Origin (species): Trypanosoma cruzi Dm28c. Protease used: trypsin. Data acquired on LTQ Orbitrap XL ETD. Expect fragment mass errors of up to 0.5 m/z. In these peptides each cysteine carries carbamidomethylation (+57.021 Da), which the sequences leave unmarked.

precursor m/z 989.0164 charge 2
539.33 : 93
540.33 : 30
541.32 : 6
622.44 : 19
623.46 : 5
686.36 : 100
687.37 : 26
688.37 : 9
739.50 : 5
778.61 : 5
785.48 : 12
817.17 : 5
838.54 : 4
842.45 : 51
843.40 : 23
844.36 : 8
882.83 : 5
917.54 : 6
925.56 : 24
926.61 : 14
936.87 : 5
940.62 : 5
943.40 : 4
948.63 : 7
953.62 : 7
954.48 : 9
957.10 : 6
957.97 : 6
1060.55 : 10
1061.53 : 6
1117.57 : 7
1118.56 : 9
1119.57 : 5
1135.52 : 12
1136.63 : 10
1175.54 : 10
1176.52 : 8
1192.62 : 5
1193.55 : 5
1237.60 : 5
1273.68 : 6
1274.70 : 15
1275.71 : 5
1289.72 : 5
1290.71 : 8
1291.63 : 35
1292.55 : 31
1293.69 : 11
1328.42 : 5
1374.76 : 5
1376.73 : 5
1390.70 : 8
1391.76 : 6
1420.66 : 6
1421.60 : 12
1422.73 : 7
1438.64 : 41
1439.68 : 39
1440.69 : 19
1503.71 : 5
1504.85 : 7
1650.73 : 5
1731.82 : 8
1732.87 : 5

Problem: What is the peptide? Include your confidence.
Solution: {"NVIFLTNDAFGVM(ox)PPVAR": 0.99}

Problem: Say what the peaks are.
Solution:
ion	m/z
y5	539.33
y5 13C	540.33
y6	686.36
y6 13C	687.37
b6	688.37
y7 or b7-NH3	785.48
y8	842.45
y8 13C	843.40
b8	917.54
y10	1060.55
y10 13C	1061.53
b10-H2O	1117.57
b10-NH3	1118.56
b10-NH3 13C	1119.57
b10	1135.52
b10 13C	1136.63
y11	1175.54
y11 13C	1176.52
b11	1192.62
b12-H2O	1273.68
b12-NH3	1274.70
b12-NH3 13C	1275.71
y12	1289.72
b12	1291.63
b12 13C	1292.55
y13	1390.70
y13 13C	1391.76
b13-H2O	1420.66
b13-NH3	1421.60
b13-NH3 13C	1422.73
b13	1438.64
b13 13C	1439.68
y14	1503.71
y15	1650.73
b16	1731.82
b16 13C	1732.87

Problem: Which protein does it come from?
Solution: Phosphoenolpyruvate carboxykinase (ATP), glycosomal (PEPCK, P51058), residues 329 to 346; the same sequence is also encoded elsewhere (other genes: 11).